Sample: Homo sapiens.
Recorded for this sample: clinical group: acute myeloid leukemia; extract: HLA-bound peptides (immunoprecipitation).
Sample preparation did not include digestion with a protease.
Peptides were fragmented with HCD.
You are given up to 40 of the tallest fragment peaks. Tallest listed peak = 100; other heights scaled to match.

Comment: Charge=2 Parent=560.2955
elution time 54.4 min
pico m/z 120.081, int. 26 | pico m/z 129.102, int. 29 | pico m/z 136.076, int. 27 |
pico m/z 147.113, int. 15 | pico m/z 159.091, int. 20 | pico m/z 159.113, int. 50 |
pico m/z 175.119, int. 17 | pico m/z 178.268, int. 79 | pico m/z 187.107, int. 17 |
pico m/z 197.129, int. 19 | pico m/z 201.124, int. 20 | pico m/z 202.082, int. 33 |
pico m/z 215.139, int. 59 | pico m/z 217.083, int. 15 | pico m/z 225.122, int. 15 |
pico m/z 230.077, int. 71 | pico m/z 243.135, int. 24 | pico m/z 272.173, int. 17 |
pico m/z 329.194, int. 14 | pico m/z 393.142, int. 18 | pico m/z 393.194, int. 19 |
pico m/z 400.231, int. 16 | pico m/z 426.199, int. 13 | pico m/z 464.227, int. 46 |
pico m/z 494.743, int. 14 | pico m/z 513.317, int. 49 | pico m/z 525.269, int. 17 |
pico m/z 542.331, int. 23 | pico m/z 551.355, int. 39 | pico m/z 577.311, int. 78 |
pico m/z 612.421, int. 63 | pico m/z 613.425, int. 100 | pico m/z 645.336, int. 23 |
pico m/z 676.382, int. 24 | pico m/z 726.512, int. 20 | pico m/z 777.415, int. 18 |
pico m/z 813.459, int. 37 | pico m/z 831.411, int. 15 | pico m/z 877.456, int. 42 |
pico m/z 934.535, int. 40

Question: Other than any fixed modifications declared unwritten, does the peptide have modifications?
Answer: Yes, report oxidation on M9.

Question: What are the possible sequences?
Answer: ELSNVLAAM(+15.99)R - 99%

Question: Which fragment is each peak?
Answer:
y_5+: 577.311
a_2+: 215.139
y_5-CH4SO+: 513.317
y_4+: 464.227
y_8+: 877.456
y_8-CH4SO+: 813.459
b_2+: 243.135
y_6+: 676.382
y_3+: 393.194
y_1+: 175.119
b_5-H2O+: 525.269
y_4-CH4SO+: 400.231
b_2-H2O+: 225.122
y_3-CH4SO+: 329.194
b_4-H2O+: 426.199